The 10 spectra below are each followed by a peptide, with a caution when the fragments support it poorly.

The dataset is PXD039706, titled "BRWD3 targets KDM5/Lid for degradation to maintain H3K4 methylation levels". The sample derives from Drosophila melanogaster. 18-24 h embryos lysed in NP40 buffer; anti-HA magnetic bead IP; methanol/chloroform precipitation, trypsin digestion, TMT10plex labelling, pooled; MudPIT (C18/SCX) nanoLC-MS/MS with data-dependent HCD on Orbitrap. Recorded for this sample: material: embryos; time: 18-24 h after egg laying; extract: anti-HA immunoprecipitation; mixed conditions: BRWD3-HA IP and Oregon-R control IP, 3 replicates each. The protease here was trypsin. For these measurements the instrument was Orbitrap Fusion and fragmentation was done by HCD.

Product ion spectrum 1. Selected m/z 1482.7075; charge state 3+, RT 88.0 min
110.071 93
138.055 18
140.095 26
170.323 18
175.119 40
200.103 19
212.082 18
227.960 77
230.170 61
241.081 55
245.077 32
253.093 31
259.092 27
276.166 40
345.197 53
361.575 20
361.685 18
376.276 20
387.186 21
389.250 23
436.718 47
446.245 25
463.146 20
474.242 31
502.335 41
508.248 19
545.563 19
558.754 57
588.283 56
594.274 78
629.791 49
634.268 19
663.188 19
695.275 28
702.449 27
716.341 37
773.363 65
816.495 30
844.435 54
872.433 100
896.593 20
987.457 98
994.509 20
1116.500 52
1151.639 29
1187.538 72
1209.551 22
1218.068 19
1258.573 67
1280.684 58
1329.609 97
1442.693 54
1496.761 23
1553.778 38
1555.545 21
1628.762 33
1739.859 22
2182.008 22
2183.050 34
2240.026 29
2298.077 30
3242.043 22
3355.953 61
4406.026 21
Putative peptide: [TMT6plex]-DENQGVDEAAAIADAQALHDAGEGQWGTDESTFNSILITR as its M+1 isotope - 0.95
Interpreted peaks:
mz,ion
110.071,imm(H)
175.119,y1
200.103,int(AQ)
230.170,tag ion
245.077,int(DE)
253.093,int(HD)
276.166,y2
345.197,b1
389.250,y3
446.245,a2
474.242,b2
502.335,y4
588.283,b3
702.449,y6
716.341,b4
773.363,b5
816.495,y7
844.435,a6
872.433,b6
987.457,b7
1116.500,b8
1151.639,y10
1187.538,b9
1258.573,b10
1280.684,y11
1329.609,b11
1442.693,b12
1496.761,y13
1553.778,y14
1628.762,b14
1739.859,y15

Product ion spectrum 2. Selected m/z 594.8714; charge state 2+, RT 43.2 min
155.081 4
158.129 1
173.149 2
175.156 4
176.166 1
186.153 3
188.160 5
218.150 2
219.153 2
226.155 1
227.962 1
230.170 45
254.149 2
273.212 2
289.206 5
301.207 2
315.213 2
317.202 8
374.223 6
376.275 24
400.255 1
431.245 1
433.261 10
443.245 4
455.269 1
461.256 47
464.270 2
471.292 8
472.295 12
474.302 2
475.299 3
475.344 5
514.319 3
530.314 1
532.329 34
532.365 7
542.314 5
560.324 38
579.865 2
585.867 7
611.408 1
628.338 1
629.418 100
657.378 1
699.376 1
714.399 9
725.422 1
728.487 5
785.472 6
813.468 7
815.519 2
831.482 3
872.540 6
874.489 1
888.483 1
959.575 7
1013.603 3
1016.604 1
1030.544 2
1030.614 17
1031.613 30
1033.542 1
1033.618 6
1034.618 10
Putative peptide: [TMT6plex]-SGSVPGVK[TMT6plex] - 0.99
Interpreted peaks:
mz,ion
155.081,int(PG)
230.170,tag ion
254.149,int(VPG)
289.206,a1
315.213,y4^2
317.202,b1
374.223,b2
376.275,y1
433.261,a3
443.245,b3-H2O
461.256,b3
475.344,y2
532.329,a4
532.365,y3
542.314,b4-H2O
560.324,b4
585.867,parent-H2O^2
611.408,y4-H2O
629.418,y4
657.378,b5
714.399,b6
728.487,y5
785.472,a7
813.468,b7
815.519,y6
872.540,y7

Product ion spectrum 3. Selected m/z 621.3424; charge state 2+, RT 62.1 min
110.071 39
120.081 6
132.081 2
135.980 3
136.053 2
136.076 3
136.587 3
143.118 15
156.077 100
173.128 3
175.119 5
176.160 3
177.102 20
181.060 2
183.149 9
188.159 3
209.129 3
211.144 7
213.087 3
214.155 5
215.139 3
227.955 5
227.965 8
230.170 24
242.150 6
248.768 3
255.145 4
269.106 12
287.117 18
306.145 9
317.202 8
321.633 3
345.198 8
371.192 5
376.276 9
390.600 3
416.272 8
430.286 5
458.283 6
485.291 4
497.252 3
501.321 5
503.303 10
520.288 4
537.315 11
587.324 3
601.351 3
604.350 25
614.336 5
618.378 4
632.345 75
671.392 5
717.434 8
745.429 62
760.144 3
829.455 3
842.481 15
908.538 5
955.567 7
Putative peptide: [TMT6plex]-SVSELPIMH - 0.99
Interpreted peaks:
mz,ion
110.071,imm(H)
156.077,y1
183.149,int(LP-CO)
211.144,int(LP)
230.170,tag ion
269.106,y2-H2O
287.117,y2
317.202,b1
416.272,b2
485.291,b3-H2O
497.252,y4
503.303,b3
604.350,a4
614.336,b4-H2O
632.345,b4
717.434,a5
745.429,b5
842.481,b6
955.567,b7

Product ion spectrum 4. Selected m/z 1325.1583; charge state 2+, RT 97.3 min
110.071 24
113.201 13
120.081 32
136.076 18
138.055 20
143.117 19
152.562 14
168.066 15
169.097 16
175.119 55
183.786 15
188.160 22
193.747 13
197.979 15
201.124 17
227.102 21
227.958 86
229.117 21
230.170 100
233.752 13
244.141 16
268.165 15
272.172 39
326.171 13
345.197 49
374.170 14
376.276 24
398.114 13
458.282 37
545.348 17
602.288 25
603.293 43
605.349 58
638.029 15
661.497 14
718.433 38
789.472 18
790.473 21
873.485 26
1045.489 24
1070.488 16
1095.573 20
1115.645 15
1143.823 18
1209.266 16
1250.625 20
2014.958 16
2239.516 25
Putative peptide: [TMT6plex]-DLFIAPPFDELDAVASDGSGEPR as its M+2 isotope - 0.90
Interpreted peaks:
mz,ion
120.081,imm(F)
175.119,y1
230.170,tag ion
272.172,y2
345.197,b1
458.282,b2
602.288,y6
603.293,y6 iso1
605.349,b3
718.433,b4
789.472,b5
790.473,b5 iso1
1045.489,y11

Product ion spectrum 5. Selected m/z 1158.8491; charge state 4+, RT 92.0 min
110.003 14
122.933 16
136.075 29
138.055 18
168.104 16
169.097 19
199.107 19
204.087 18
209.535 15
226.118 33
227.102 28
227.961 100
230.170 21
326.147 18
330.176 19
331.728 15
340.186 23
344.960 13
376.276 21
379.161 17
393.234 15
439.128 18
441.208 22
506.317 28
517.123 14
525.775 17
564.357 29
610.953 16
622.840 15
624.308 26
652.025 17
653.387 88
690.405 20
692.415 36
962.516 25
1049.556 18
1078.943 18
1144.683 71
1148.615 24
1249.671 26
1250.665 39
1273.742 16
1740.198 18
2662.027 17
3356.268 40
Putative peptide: [TMT6plex]-YIFPPDSVTPAGSQPGGGGGGLAYNYENFTLQPELLQSTK[TMT6plex] as its M+3 isotope - 0.80; alternatively other - 0.20
Interpreted peaks:
mz,ion
136.075,imm(Y)
226.118,int(PAG)
230.170,tag ion
326.147,int(PGGGG)
340.186,int(PEL)
376.276,y1
393.234,b1
441.208,int(PAGSQ)
506.317,b2
564.357,y3
653.387,b3
692.415,y4
962.516,b6
1049.556,b7
1144.683,y8
1148.615,b8
1249.671,b9
1250.665,b9 iso1

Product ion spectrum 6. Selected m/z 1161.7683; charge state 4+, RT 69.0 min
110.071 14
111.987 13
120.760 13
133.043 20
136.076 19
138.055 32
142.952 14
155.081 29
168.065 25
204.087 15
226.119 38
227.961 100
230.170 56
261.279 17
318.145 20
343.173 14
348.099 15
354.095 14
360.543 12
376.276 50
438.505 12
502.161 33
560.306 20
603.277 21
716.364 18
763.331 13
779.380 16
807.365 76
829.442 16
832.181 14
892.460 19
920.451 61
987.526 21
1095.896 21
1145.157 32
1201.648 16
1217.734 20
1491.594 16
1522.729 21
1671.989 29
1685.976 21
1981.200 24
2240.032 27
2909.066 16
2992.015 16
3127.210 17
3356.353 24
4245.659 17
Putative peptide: [TMT6plex]-AVC[Carbamidomethyl]SC[Carbamidomethyl]IPGYLGDPQSGC[Carbamidomethyl]QPEC[Carbamidomethyl]DINSDC[Carbamidomethyl]GDTLSC[Carbamidomethyl]INHK[TMT6plex] as its M+1 isotope - 0.55; alternatively other - 0.45
Interpreted peaks:
mz,ion
110.071,imm(H)
133.043,imm(C(cam))
136.076,imm(Y)
230.170,tag ion
318.145,int(PGY)
376.276,y1
502.161,int(PEC[Carbamidomethyl]D)
560.306,b3
603.277,int(PGYLGD)
807.365,b5
892.460,a6
920.451,b6
987.526,y6
1201.648,y8
1522.729,b12

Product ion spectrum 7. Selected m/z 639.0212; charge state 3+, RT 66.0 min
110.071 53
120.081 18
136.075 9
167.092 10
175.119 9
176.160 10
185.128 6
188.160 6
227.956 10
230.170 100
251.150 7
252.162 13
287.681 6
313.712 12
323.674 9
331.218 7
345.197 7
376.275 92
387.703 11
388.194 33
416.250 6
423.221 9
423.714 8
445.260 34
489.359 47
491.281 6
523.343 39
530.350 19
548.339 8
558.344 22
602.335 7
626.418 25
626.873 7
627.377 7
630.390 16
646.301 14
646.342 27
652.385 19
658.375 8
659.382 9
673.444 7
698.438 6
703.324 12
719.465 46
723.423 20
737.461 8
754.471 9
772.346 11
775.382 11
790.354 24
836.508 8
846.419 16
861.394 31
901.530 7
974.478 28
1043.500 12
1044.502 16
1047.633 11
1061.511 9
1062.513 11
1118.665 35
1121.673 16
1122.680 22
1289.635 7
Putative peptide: [TMT6plex]-DWDGSALSVQHLK[TMT6plex] as its M+1 isotope - 0.99
Interpreted peaks:
mz,ion
110.071,imm(H)
230.170,tag ion
313.712,y3^2
345.197,b1
376.275,y1
489.359,y2
626.418,y3
646.301,b3
703.324,b4
754.471,y4
772.346,b5-H2O
790.354,b5
861.394,b6
974.478,b7
1043.500,b8-H2O
1044.502,b8-H2O iso1
1061.511,b8
1062.513,b8 iso1

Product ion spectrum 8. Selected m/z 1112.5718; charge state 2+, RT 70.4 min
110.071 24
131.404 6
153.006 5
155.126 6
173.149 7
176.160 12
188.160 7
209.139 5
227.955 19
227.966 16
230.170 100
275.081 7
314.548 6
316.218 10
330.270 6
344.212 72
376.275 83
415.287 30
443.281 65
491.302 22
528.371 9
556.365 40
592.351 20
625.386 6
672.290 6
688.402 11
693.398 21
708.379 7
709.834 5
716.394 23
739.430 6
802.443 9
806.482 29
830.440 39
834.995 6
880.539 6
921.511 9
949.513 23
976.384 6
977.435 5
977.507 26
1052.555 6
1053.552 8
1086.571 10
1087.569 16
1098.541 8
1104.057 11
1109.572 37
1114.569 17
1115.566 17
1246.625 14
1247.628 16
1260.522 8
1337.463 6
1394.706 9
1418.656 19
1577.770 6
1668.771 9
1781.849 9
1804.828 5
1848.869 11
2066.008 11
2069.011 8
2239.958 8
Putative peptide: [TMT6plex]-NVLC[Carbamidomethyl]NFHGMDLTTDK[TMT6plex] as its M+1 isotope - 0.99
Interpreted peaks:
mz,ion
110.071,imm(H)
230.170,tag ion
275.081,int(C[Carbamidomethyl]N)
316.218,a1
344.212,b1
376.275,y1
415.287,a2
443.281,b2
491.302,y2
528.371,a3
556.365,b3
592.351,y3
688.402,a4
693.398,y4
716.394,b4
802.443,a5
806.482,y5
830.440,b5
921.511,y6
949.513,a6
977.507,b6
1052.555,y7
1053.552,y7 iso1
1086.571,a7
1087.569,a7 iso1
1109.572,y8
1114.569,b7
1115.566,b7 iso1
1246.625,y9
1247.628,y9 iso1

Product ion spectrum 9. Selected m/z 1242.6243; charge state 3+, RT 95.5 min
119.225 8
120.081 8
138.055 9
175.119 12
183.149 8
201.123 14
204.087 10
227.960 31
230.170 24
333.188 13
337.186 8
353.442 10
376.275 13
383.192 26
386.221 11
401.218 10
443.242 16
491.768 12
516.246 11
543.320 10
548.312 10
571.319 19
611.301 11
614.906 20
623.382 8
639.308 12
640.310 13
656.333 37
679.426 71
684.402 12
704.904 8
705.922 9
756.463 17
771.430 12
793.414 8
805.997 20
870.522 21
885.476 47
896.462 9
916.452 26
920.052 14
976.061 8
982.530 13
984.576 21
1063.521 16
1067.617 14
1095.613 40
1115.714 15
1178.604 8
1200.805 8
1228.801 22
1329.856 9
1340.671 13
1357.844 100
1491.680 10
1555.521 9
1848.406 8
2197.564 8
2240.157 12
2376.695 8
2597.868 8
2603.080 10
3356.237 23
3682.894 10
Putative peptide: [TMT6plex]-FGHLSNPLPFGVDASLSDDSVYLFPYPPEASR as its M+2 isotope - 0.90
Interpreted peaks:
mz,ion
120.081,imm(F)
175.119,y1
230.170,tag ion
333.188,y3
386.221,b5^2
401.218,int(PFGV)
443.242,b6^2
491.768,b7^2
516.246,int(PFGVD)
543.320,a3
548.312,b8^2
571.319,b3
639.308,y6-NH3
640.310,y6-NH3 iso1
656.333,y6
684.402,b4
771.430,b5
885.476,b6
916.452,y8
982.530,b7
1063.521,y9
1067.617,a8
1095.613,b8

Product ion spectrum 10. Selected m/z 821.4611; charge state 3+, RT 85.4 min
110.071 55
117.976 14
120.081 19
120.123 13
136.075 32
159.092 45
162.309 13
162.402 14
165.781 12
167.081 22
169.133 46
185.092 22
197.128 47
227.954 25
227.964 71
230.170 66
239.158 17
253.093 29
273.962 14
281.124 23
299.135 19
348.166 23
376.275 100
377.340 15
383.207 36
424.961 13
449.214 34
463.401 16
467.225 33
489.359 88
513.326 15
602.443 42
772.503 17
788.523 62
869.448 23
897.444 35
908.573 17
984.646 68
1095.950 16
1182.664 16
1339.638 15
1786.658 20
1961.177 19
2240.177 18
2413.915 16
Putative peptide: HDLTPSFVPSPSNVPVWIIK[TMT6plex] - 0.90
Interpreted peaks:
mz,ion
110.071,imm(H)
120.081,imm(F)
159.092,imm(W)
167.081,int(PS-H2O)
169.133,int(VP-CO)
185.092,int(PS)
197.128,int(VP)
230.170,tag ion
253.093,b2
281.124,int(PSN-H2O)
299.135,int(PSN)
348.166,b3-H2O
376.275,y1
383.207,int(PVW)
449.214,b4-H2O
467.225,b4
489.359,y2
602.443,y3
788.523,y4
869.448,a8
897.444,b8
984.646,y6